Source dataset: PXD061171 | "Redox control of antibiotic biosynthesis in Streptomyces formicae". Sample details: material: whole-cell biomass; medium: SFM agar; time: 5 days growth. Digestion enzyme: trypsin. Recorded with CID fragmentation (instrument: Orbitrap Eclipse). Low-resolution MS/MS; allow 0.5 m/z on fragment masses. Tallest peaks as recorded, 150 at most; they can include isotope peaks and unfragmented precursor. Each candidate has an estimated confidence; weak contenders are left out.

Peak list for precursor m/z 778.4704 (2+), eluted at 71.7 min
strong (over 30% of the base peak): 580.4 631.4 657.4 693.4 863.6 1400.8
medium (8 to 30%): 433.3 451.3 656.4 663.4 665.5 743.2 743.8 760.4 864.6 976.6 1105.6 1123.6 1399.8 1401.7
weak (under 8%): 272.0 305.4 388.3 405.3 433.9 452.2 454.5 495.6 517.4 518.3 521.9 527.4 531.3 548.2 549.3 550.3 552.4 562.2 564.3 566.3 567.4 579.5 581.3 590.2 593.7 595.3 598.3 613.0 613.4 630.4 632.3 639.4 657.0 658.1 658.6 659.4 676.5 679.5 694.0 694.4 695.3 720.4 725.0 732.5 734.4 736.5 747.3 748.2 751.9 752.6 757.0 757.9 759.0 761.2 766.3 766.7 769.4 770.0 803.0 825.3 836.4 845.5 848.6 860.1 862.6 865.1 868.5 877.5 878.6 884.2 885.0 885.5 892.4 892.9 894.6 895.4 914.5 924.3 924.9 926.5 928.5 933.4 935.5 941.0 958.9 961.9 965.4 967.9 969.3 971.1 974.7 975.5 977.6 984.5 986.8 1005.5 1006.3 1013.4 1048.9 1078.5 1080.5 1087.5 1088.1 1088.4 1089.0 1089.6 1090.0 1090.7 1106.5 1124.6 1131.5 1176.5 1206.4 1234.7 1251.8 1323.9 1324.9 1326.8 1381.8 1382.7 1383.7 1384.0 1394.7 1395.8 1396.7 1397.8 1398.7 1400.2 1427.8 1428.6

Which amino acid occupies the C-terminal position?
K = lysine.

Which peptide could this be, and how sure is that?
- (tmtpro)-QFIPSVEK(tmtpro), probability 99%

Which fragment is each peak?
863.6 y(5) | 693.4 b(3) | 580.4 y(2) or b(2) | 976.6 y(6) or b(6) | 451.3 y(1) | 1123.6 y(7) | 433.3 b(1) | 1105.6 b(7) | 665.5 a(3) | 864.6 y(5) 13C | 769.4 p-H2O 2+ | 679.5 y(3) | 877.5 b(5) | 405.3 a(1) | 1124.6 y(7) 13C | 1087.5 b(7)-H2O | 452.2 y(1) 13C | 878.6 b(5) 13C

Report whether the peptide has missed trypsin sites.
None were missed.

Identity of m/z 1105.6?
m/z 1105.6 is assigned as b(7), that is, the first 7 residues (QFIPSVE), charge 1+.